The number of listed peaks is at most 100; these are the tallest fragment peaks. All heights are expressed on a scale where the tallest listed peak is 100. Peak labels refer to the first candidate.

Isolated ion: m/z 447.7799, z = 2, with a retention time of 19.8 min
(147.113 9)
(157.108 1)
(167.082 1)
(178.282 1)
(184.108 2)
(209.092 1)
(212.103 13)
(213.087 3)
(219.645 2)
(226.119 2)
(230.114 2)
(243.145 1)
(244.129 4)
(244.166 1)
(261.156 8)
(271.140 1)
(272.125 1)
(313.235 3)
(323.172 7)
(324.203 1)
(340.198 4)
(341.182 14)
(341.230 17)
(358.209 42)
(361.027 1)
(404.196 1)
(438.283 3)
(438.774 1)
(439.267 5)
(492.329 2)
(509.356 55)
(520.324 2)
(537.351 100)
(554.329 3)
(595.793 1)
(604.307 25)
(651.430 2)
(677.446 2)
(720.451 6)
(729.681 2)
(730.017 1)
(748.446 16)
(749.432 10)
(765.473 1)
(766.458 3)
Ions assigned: 147.113 y_1, 184.108 int PN-CO, 212.103 int PN, 219.645 b_4++, 243.145 y_2-H2O, 244.129 y_2-NH3, 261.156 y_2, 313.235 a_3, 324.203 b_3-NH3, 340.198 y_3-H2O, 341.182 y_3-NH3, 341.230 b_3, 358.209 y_3, 438.283 b_4, 438.774 precursor-H2O++, 439.267 precursor-NH3++, 509.356 a_5, 520.324 b_5-NH3, 537.351 b_5, 554.329 y_5, 720.451 a_7, 748.446 b_7
Proposed sequence: RAIPVPNK
Reliability: 99%
Modifications: none
Calculated monoisotopic mass: 893.5447 Da
Share of listed intensity explained: 81%
Cleavages seen: 5 of 7
From protein: G2 and S phase-expressed protein 1 (GTSE1, Q9NYZ3)
Organism: Homo sapiens
Precursor neutral mass: 893.545 Da
Order taken from the database: R1-I3

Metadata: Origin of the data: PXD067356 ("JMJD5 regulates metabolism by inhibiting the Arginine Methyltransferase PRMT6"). The study's record names Homo sapiens and Mus musculus. Recorded for this sample: genotype: JMJD5 catalytically dead mutant. Peptides were produced with trypsin as the protease. The spectra come from Orbitrap Fusion Lumos, and fragmentation was by HCD.